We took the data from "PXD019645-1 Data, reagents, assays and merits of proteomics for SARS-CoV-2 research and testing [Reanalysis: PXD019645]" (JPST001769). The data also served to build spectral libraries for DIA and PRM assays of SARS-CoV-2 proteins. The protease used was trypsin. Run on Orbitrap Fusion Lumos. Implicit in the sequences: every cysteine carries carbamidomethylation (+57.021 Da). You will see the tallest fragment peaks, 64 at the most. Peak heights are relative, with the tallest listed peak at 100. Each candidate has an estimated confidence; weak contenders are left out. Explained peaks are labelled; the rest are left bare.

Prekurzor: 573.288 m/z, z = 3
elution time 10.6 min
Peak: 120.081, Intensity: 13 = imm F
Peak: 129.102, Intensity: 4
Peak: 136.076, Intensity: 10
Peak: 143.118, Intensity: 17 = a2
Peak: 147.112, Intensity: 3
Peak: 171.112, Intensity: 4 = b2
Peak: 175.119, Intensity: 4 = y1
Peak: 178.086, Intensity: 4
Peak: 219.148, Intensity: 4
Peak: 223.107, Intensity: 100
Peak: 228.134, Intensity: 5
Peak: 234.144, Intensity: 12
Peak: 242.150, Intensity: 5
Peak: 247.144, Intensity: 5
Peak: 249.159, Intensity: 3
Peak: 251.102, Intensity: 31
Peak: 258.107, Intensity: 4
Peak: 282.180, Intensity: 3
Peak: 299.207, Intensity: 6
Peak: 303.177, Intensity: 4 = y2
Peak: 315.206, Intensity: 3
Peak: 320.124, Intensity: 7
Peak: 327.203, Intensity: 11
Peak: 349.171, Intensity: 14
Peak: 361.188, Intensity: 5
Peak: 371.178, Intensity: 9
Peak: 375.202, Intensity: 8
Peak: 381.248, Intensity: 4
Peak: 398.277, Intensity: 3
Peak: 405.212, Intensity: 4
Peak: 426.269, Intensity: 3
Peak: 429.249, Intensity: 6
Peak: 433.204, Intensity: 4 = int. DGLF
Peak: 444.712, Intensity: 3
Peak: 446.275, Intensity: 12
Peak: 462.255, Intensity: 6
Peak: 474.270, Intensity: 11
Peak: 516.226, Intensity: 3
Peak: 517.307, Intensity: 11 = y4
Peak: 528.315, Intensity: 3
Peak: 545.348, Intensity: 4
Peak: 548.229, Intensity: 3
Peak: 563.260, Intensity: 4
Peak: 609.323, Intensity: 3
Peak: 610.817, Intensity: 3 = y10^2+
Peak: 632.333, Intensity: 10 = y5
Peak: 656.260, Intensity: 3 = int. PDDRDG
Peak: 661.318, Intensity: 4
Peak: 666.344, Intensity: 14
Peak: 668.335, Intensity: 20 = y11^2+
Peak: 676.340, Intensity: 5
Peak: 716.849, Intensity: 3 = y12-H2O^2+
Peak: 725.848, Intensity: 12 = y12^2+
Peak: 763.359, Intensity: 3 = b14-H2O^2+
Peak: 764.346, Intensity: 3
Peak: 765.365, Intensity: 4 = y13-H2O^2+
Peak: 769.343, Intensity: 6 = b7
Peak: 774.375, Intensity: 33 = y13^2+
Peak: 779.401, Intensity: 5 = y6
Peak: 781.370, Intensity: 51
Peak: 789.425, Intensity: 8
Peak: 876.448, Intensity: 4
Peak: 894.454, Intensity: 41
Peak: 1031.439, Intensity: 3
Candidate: GIPDDRDGLFDTIQR
Probability correct: 99%
Modifications: none; Elemental formula: C73H116N22O26; Theoretical neutral mass: 1716.8431 Da; Neutral mass: 1716.842 Da; Residues whose order the peaks leave open: G1-I2, R6-D7, G8-L9, T12-I13